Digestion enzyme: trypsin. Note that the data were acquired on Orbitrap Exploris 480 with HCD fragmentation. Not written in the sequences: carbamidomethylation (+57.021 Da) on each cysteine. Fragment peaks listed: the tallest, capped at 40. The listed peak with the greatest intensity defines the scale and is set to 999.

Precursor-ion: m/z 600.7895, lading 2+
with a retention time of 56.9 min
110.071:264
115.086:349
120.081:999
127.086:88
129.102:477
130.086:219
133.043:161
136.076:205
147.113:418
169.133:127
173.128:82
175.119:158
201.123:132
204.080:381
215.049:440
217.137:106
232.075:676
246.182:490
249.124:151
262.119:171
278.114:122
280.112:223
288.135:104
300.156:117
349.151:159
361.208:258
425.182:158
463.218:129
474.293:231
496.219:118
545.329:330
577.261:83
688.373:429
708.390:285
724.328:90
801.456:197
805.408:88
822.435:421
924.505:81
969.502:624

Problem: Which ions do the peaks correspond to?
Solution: {"147.113": "y1", "246.182": "y2", "361.208": "y3", "474.293": "y4", "545.329": "y5", "708.390": "y6", "822.435": "y7", "969.502": "y8", "232.075": "b2", "129.102": "y1-H2O", "130.086": "y1-NH3", "805.408": "y7-NH3", "204.080": "a2", "262.119": "internal FN", "278.114": "internal NY", "300.156": "internal ALD", "349.151": "internal NYA", "425.182": "internal FNY", "463.218": "internal YALD", "496.219": "internal FNYA", "120.081": "imm(F)", "133.043": "imm(C(cam))", "136.076": "imm(Y)"}

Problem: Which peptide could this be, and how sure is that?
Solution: ACFNYALDVK
Estimated confidence: confident
Close rivals: n/a